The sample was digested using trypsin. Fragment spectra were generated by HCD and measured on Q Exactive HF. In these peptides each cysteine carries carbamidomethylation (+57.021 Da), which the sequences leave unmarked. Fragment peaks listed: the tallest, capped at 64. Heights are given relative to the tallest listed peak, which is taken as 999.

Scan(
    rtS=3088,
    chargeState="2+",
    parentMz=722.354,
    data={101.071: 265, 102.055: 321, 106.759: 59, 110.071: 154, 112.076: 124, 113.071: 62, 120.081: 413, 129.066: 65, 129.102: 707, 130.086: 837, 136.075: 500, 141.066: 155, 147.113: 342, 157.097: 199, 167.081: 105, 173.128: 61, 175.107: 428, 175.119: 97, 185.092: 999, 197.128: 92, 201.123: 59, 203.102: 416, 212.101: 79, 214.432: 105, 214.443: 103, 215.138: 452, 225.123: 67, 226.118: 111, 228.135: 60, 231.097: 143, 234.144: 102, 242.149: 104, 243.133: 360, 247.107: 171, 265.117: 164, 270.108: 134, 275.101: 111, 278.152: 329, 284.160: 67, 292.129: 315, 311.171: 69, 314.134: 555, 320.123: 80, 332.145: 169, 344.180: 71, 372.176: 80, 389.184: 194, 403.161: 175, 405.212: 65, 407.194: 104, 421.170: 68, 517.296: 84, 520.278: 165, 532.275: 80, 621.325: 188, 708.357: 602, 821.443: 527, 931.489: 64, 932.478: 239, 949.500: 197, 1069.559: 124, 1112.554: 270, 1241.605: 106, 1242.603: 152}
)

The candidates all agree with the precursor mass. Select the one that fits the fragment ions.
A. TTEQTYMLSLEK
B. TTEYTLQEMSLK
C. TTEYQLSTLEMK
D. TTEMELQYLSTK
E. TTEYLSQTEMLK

Select C (TTEYQLSTLEMK). Count of matched b and y ions: 5 for A, 6 for B, 12 for C, 5 for D and 8 for E.

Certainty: 0.99
Annotated peaks: 101.071 Q immonium, 102.055 E immonium, 129.102 y1-H2O, 130.086 y1-NH3, 136.075 Y immonium, 147.113 y1, 173.128 int. LS-CO, 175.107 a2, 185.092 b2-H2O, 197.128 int. TL-H2O, 201.123 int. LS, 203.102 b2, 215.138 int. TL, 225.123 int. LE-H2O, 231.097 int. TE, 242.149 int. QL, 243.133 int. LE, 278.152 y2, 292.129 int. YQ, 314.134 b3-H2O, 332.145 b3, 344.180 int. TLE, 389.184 y3-H2O, 403.161 int. EYQ-H2O, 405.212 int. YQL, 407.194 y3, 421.170 int. EYQ, 520.278 y4, 621.325 y5, 708.357 y6, 821.443 y7, 931.489 y8-H2O, 932.478 y8-NH3, 949.500 y8, 1112.554 y9, 1241.605 y10, 1242.603 y10 13C